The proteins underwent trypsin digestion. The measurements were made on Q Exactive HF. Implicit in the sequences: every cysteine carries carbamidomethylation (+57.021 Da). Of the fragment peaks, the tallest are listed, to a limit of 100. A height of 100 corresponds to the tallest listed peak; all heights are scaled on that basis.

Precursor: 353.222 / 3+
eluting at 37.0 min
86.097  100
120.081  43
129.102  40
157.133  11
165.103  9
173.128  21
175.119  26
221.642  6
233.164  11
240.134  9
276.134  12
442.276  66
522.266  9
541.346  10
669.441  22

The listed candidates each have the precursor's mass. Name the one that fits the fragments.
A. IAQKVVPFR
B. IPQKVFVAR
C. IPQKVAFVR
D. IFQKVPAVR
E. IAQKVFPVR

IFQKVPAVR (D).

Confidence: high, 99%
Peaks accounted for:
mz,ion
175.119,y(1)+
442.276,y(4)+
221.642,y(4)++
541.346,y(5)+
669.441,y(6)+
233.164,a(2)+
276.134,int. FQ
86.097,imm L/I
120.081,imm F